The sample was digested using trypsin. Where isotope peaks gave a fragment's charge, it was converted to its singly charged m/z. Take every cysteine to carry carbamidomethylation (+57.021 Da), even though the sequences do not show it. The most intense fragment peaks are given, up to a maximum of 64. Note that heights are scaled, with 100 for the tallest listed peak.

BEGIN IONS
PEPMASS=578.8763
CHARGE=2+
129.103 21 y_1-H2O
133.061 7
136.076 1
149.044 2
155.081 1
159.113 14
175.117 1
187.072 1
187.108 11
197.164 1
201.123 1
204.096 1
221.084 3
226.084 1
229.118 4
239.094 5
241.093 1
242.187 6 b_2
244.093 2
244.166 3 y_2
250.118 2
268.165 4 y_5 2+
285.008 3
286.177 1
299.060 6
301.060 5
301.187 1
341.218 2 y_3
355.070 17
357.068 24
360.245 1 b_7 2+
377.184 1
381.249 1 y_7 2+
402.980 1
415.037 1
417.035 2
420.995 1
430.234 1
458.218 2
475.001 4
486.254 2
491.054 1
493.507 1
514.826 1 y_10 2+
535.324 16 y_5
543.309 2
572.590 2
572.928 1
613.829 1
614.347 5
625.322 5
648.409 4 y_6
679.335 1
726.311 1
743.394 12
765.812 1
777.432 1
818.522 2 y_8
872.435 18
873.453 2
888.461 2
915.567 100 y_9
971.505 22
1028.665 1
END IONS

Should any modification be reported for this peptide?
No, nothing to report.

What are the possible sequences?
KIPGILPPPPK, 0.99

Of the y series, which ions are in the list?
y2, y3, y5, y6, y7, y8, y9 and y10.